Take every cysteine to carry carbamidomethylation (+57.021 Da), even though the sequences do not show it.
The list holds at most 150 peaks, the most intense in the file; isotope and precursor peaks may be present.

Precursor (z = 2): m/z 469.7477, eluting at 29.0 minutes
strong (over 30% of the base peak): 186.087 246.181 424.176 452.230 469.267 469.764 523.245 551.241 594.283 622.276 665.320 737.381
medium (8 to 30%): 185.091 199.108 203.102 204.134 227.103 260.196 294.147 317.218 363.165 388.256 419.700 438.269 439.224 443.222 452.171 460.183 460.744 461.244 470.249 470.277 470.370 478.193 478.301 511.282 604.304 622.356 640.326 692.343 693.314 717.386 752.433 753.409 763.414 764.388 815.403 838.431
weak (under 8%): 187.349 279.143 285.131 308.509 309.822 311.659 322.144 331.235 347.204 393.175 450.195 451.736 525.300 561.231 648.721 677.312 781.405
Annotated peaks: y2 +VK = 246.181; y3 +A = 317.218; y4 +A = 388.256; y6 +E[Cation:Al]V = 640.326; y7 +L = 753.409; b2 +GQ = 186.087; b4 +LE[Cation:Al] = 452.171; b5 +V = 551.241; b6 +A = 622.276; b7 +A = 693.314; y6-H2O²⁺ = 311.659; a4 = 424.176; a5 = 523.245; a6 = 594.283; a7 = 665.320; prec-H2O²⁺ = 460.744
Sequence: GQLEVAAVK, carrying an aluminium ion in place of three protons (+23.958 Da) at an undetermined site
Match confidence: 90%
Species: Chaetomium thermophilum
Measured neutral mass: 937.481 Da

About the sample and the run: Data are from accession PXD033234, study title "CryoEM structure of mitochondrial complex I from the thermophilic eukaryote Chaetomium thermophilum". Source species: Thermochaetoides thermophila. Conditions of this sample: material: purified mitochondrial complex I. Peptides were produced with trypsin as the protease. Run on Orbitrap Fusion Lumos, fragmented with HCD.